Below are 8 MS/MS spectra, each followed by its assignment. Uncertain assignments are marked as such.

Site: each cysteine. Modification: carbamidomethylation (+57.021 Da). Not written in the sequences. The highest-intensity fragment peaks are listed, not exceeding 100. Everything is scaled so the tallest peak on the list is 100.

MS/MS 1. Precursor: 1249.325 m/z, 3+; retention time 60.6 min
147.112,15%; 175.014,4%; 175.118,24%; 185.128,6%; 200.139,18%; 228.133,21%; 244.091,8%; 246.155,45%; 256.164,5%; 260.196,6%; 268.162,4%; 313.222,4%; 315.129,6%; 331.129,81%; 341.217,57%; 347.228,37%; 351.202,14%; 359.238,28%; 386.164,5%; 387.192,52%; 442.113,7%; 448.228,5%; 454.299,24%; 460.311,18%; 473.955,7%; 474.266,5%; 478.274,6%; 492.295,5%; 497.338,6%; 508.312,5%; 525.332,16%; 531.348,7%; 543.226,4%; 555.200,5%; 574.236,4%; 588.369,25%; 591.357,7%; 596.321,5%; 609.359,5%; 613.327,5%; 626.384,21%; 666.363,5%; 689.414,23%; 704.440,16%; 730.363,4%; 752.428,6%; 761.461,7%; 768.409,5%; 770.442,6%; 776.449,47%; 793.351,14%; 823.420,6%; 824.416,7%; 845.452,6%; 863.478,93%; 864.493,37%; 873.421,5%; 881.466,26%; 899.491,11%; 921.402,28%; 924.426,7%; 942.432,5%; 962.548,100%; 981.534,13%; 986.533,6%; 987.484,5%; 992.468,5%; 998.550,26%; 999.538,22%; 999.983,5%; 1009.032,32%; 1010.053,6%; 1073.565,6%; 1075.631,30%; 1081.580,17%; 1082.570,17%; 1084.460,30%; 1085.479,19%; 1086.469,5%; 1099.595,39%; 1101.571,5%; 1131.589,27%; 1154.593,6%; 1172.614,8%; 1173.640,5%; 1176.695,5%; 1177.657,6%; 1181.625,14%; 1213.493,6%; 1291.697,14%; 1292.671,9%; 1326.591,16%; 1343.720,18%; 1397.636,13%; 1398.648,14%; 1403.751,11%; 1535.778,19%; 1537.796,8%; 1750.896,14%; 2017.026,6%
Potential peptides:
1. [+42.0106]-DTKNILIATGSEVTPFPGITIDEDTIVSSTGALSLK	leaning, 70%
2. DTK[+42.0106]NILIATGSEVTPFPGITIDEDTIVSSTGALSLK	doubtful, 25%
Positional isomers that this scan does not fully resolve.
Assignments (first sequence): {"y10": 962.548, "y9": 863.478, "int NIL": 341.217, "y8": 776.449, "y3": 347.228, "y20²⁺": 1009.032, "y11": 1075.631, "y6": 588.369, "int NILI": 454.299, "y7": 689.414, "y15": 1535.778, "y4": 460.311, "y21²⁺": 1082.570, "y1": 147.112, "y23²⁺": 1181.625, "y13": 1291.697, "y23-H2O²⁺": 1172.614, "y5": 531.348, "y2": 260.196, "b22-H2O²⁺": 1154.593, "y21-H2O²⁺": 1073.565, "int PGI": 268.162}

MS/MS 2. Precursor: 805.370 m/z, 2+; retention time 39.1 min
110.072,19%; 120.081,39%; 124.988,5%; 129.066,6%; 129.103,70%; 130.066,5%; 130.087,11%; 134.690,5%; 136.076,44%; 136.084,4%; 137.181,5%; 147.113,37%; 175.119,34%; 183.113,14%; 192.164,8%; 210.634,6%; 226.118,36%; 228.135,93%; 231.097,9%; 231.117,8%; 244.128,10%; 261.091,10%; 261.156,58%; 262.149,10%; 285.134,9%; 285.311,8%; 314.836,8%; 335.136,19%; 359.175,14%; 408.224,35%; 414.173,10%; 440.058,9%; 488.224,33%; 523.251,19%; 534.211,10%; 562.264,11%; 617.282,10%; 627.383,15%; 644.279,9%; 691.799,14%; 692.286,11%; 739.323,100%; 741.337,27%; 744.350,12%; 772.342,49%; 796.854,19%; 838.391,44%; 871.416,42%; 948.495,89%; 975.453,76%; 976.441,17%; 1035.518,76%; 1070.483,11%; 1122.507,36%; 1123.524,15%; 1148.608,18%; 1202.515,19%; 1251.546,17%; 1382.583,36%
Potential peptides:
1. GAVMEFHVSEDFNK	confident, 99%
Elemental formula: C71H104N18O23S
Backbone bonds with an ion: 11 of 13
Assignments: {"y6": 739.323, "b3": 228.135, "y8": 975.453, "y1-H2O": 129.103, "y2": 261.156, "b7": 772.342, "y7": 838.391, "b8": 871.416, "immonium F": 120.081, "y1": 147.113, "y9": 1122.507, "y11": 1382.583, "y3": 408.224, "b5": 488.224, "y12²⁺": 741.337, "immonium H": 110.072, "b11": 1202.515, "parent-NH3²⁺": 796.854, "y4": 523.251, "y10": 1251.546, "y11²⁺": 691.799, "b4": 359.175, "a7": 744.350, "y1-NH3": 130.087, "b6-H2O": 617.282, "y2-NH3": 244.128, "int ME": 261.091, "int FH": 285.134, "int VM": 231.117, "b2": 129.066}

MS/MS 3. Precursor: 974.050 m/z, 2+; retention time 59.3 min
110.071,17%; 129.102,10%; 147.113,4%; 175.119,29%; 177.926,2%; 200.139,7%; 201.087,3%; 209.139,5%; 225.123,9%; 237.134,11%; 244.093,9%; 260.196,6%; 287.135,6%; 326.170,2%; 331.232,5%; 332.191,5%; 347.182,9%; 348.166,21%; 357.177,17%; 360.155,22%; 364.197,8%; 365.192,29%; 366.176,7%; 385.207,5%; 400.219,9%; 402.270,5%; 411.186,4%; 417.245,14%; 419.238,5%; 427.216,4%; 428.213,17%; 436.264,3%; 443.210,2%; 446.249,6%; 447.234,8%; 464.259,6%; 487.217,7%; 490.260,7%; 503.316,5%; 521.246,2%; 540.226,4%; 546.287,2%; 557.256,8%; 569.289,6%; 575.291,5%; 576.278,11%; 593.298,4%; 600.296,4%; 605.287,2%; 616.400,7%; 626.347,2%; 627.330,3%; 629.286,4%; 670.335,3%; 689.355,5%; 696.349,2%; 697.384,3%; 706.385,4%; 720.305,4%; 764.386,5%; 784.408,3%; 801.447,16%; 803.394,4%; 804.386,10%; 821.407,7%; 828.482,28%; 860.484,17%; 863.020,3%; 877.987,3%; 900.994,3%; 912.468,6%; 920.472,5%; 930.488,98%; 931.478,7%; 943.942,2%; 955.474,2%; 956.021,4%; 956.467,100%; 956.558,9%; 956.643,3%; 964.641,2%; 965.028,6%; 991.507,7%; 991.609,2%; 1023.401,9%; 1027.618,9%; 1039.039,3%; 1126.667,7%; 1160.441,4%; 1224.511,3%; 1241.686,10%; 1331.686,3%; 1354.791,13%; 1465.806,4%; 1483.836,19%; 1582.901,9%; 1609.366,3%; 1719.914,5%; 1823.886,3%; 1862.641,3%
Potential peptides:
1. QVHVELDVAKPDLTAALK	confident, 99%
Elemental formula: C87H147N23O27
Backbone bonds with an ion: 15 of 17
Assignments: {"b3": 365.192, "y8": 828.482, "b3-NH3": 348.166, "y14": 1483.836, "y16²⁺": 860.484, "immonium H": 110.071, "y13": 1354.791, "b5-NH3": 576.278, "y12": 1241.686, "y1-H2O": 129.102, "b7-NH3": 804.386, "y10": 1027.618, "b3-H2O": 347.182, "y15": 1582.901, "b4-NH3": 447.234, "y6": 616.400, "int HVE": 366.176, "y11": 1126.667, "a2": 200.139, "b9": 991.507, "b7": 821.407, "b4": 464.259, "int PDLTAA": 569.289, "parent-H2O²⁺": 965.028, "b4-H2O": 446.249, "y2": 260.196, "b8": 920.472, "y4": 402.270, "y3": 331.232, "y5": 503.316, "b5-H2O": 575.291, "b6-NH3": 689.355, "b5": 593.298, "y1": 147.113, "y14-H2O": 1465.806, "int PDLT": 427.216, "b7-H2O": 803.394, "b6": 706.385, "b12": 1331.686, "b17²⁺": 900.994, "a4": 436.264, "int PDL": 326.170}

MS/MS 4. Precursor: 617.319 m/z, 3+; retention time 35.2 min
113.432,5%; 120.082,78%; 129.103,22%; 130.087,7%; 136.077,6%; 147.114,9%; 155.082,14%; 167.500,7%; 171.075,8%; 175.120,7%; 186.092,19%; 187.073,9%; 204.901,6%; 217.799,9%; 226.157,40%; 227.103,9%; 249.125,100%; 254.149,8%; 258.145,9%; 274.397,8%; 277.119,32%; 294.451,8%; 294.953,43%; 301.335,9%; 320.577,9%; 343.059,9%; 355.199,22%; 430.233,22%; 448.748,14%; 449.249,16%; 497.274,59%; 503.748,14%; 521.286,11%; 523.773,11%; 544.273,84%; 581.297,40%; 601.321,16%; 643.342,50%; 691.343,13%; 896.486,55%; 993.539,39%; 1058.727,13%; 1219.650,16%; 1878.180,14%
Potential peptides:
1. FEPKEPEPPGVVGGPGEK	fairly confident, 90%
Elemental formula: C84H128N20O27
Backbone bonds with an ion: 8 of 17
Assignments: {"a2": 249.125, "y6": 544.273, "immonium F": 120.082, "y11²⁺": 497.274, "y10": 896.486, "y7": 643.342, "int PK": 226.157, "int PKEPE": 581.297, "y11": 993.539, "b2": 277.119, "y1-H2O": 129.103, "y4": 430.233, "int EPK": 355.199, "y10²⁺+i": 449.249, "y13": 1219.650, "y13-H2O²⁺": 601.321, "y10²⁺": 448.748, "int PG": 155.082, "int EP": 227.103, "y1": 147.114, "int GE": 187.073, "y2-H2O": 258.145, "int PGV": 254.149, "y1-NH3": 130.087}

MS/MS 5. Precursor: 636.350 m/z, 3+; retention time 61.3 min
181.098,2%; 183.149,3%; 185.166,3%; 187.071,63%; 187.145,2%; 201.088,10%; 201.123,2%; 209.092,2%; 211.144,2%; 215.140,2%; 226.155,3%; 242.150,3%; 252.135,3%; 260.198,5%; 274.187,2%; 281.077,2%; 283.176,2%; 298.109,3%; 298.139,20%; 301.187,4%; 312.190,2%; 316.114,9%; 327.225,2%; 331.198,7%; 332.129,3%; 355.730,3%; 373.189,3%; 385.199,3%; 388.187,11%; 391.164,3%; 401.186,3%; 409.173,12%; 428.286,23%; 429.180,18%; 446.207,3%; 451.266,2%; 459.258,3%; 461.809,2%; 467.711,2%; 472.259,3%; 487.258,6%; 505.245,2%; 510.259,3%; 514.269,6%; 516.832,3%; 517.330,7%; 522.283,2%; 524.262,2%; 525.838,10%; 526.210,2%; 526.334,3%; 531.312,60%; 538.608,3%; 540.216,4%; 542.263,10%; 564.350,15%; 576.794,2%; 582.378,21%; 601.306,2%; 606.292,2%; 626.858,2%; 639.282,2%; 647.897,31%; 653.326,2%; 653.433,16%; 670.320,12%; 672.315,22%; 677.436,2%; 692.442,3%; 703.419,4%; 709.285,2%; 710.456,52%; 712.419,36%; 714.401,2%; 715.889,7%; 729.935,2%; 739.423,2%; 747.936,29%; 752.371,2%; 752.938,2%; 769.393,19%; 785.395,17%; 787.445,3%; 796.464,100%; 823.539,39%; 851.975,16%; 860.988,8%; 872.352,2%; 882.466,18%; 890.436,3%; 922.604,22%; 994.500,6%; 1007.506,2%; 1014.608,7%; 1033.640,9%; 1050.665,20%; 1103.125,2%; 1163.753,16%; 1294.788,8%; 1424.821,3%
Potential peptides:
1. GEEPAEMIQVLGPKPALK	confident, 99%
Elemental formula: C85H143N21O26S
Backbone bonds with an ion: 13 of 17
Assignments: {"y15²⁺": 796.464, "b2": 187.071, "y15³⁺": 531.312, "y7": 710.456, "y8": 823.539, "y13²⁺": 712.419, "y12²⁺": 647.897, "y14²⁺": 747.936, "y4": 428.286, "y9": 922.604, "y11²⁺": 582.378, "y10": 1050.665, "int EPA": 298.139, "int PAEM": 429.180, "y6": 653.433, "y16-H2O²⁺": 851.975, "y11": 1163.753, "int PAEMIQ": 670.320, "int PAEMI": 542.263, "y10²⁺": 525.838, "int AE": 201.088, "y10-NH3": 1033.640, "b3": 316.114, "y12": 1294.788, "y16²⁺": 860.988, "y10-NH3²⁺": 517.330, "y2": 260.198, "y13-H2O²⁺": 703.419, "y7²⁺": 355.730, "int AEM": 332.129, "int IQ": 242.150, "int PK": 226.155, "int MIQ": 373.189, "int MIQV": 472.259, "y6²⁺": 327.225, "int GPK": 283.176, "y9²⁺": 461.809, "y14-NH3²⁺": 739.423}

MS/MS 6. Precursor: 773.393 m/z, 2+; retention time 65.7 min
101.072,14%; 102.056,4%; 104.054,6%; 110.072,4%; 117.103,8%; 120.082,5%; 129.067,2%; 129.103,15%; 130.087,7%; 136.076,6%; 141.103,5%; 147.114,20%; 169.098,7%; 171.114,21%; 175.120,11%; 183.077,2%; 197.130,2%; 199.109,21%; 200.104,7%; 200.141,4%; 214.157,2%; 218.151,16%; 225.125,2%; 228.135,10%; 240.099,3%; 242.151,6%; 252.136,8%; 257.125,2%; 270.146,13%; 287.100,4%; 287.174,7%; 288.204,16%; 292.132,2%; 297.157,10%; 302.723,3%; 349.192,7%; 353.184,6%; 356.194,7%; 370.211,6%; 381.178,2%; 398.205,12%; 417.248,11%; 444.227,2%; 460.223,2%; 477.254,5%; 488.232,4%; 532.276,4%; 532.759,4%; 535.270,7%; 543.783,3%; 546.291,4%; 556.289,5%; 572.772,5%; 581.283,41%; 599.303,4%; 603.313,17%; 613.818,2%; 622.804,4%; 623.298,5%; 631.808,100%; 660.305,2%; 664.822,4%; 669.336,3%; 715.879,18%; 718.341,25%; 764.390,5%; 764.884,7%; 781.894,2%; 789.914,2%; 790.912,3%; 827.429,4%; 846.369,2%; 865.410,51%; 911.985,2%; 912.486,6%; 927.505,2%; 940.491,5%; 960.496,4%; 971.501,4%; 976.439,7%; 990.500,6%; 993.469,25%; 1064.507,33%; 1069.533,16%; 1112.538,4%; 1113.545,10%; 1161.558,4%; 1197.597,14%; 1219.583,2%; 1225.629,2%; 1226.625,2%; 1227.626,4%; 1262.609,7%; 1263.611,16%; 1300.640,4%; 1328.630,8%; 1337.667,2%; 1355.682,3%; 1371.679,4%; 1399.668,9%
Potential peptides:
1. [+42.0106]-LKTPAQFDADELR	leaning, 75%
2. LK[+42.0106]TPAQFDADELR	doubtful, 15%
Positional isomers that this scan does not fully resolve.
Assignments (first sequence): {"y11²⁺": 631.808, "y7": 865.410, "y10²⁺": 581.283, "y9": 1064.507, "y8": 993.469, "y6": 718.341, "int TP": 199.109, "int TP-CO": 171.114, "y5": 603.313, "y2": 288.204, "immonium Q": 101.072, "int TPA": 270.146, "int TPAQ": 398.205, "y3": 417.248, "y1": 175.120, "int PAQ": 297.157, "int TPA-H2O": 252.136, "int AQ": 200.104, "y8-NH3": 976.439, "y11": 1262.609, "parent-NH3²⁺": 764.884, "int PA": 169.098, "y10-NH3²⁺": 572.772, "immonium F": 120.082, "y11-NH3²⁺": 623.298, "int PA-CO": 141.103, "b10-NH3": 1112.538, "y4": 532.276, "y8-H2O²⁺": 488.232, "b12": 1371.679, "y10": 1161.558, "y9²⁺": 532.759, "y11-H2O²⁺": 622.804, "immonium E": 102.056, "int PAQF": 444.227}
Likely interfering peptide: DNGIRPSSLEQMAK (2+), giving y1 147.114, y2 218.151, b3 287.100, y3 349.192, y4 477.254, b5 556.289, b9 940.491, y9 990.500, b10 1069.533, b11 1197.597, b12 1328.630, b13 1399.668

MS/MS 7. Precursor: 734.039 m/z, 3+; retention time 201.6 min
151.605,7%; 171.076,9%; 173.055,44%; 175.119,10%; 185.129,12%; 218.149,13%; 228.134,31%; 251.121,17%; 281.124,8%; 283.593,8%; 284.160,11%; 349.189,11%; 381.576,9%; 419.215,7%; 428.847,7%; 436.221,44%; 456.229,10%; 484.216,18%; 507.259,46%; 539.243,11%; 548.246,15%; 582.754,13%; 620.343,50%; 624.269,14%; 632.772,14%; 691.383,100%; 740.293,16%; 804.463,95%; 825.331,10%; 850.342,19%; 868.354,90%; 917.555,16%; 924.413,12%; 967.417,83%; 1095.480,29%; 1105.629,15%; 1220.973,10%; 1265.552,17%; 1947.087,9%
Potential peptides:
1. [+43.0058]-ENTNHTQVQSTLLALASMAK	confident, 99%
Elemental formula: C91H154N28O33S
Backbone bonds with an ion: 13 of 19
Assignments: {"y7": 691.383, "y8": 804.463, "b7": 868.354, "b8": 967.417, "y6": 620.343, "y5": 507.259, "b1": 173.055, "y4": 436.221, "int QV": 228.134, "b9": 1095.480, "b7-H2O": 850.342, "b8²⁺": 484.216, "b11-H2O": 1265.552, "b6": 740.293, "y9": 917.555, "b9²⁺": 548.246, "y11": 1105.629, "b10-H2O²⁺": 582.754, "y2": 218.149, "int LA": 185.129, "y3": 349.189, "b9-H2O²⁺": 539.243}

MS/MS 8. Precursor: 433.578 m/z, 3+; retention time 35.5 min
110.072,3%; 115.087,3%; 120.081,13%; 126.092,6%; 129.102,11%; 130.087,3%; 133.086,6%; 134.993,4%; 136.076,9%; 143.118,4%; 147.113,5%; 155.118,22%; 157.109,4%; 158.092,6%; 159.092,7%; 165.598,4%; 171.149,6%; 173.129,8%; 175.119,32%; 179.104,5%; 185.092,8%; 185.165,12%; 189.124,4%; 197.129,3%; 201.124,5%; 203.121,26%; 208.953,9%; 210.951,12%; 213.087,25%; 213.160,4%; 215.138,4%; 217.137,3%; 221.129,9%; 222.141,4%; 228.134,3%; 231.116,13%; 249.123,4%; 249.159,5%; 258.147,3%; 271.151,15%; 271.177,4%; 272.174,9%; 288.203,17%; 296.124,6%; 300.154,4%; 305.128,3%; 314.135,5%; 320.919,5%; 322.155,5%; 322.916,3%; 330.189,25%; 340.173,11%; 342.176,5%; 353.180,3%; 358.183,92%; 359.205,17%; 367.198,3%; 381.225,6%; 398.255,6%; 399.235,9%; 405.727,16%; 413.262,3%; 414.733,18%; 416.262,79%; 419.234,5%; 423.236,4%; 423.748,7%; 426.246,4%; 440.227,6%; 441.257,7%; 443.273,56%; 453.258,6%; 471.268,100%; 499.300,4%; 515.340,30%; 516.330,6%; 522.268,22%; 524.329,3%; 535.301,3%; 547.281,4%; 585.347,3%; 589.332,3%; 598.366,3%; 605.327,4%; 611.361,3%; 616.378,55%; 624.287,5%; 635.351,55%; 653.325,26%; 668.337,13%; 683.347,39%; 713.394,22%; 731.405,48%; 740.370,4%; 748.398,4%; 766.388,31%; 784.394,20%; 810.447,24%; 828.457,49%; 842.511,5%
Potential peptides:
1. RNSLPDTVQIR	confident, 99%
Elemental formula: C54H95N19O18
Backbone bonds with an ion: 9 of 10
Assignments: {"b4": 471.268, "b3": 358.183, "y3": 416.262, "a4": 443.273, "y5": 616.378, "y7": 828.457, "y6": 731.405, "b6": 683.347, "y1": 175.119, "b7-H2O": 766.388, "int PD": 213.087, "a3": 330.189, "y7-H2O": 810.447, "y6-H2O": 713.394, "b7": 784.394, "y7²⁺": 414.733, "y2": 288.203, "y7-H2O²⁺": 405.727, "b2": 271.151, "b3-H2O": 340.173, "y3-NH3": 399.235, "int PD-CO": 185.092, "int SL-CO": 173.129, "int PDT-H2O": 296.124, "y1-NH3": 158.092, "b4-H2O": 453.258, "y3-H2O": 398.255, "b6²⁺": 342.176, "int PDT": 314.135, "int SL": 201.124, "y2-NH3": 271.177, "y1-H2O": 157.109, "int VQ": 228.134, "y5-H2O": 598.366}

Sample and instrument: Species sampled: Homo sapiens. Spectra were acquired by HCD fragmentation.